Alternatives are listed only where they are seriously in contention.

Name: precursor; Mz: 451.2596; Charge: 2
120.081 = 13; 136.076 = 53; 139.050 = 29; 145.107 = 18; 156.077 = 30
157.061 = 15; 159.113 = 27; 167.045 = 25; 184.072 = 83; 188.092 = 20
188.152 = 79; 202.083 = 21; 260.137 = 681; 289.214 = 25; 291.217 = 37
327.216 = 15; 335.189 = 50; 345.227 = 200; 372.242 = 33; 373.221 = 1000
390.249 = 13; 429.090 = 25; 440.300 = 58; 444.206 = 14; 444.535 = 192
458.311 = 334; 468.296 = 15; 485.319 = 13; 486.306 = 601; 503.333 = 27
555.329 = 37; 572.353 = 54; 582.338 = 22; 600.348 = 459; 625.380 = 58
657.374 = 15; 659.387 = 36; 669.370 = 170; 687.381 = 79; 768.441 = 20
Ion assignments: 260.137: b1, 373.221: b2, 486.306: b3, 600.348: b4, 687.381: b5, 468.296: b3-H2O, 582.338: b4-H2O, 669.370: b5-H2O, 768.441: b6-H2O, 345.227: a2, 458.311: a3, 572.353: a4, 659.387: a5, 184.072: internal NS-H2O, 202.083: internal NS
Potential peptides:
1) [+144.1021]-DLLNSVP [95%]
Calculated monoisotopic mass: 900.5038 Da; Intensity explained: 80%; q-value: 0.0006; Source protein: E3 ubiquitin-protein ligase UBR4 (UBR4, Q5T4S7); Location: 5177-5183; Measured neutral mass: 900.505 Da

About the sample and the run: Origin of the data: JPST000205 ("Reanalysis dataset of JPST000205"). Organism: Homo sapiens. Sample conditions: strain: HCT116; material: cells; health: colorectal cancer; itraq mix: metastatic clone (116, 117) vs non-metastatic parent clone (114, 115). Digestion was done with trypsin. Tandem mass spectra were obtained on LTQ Orbitrap Velos.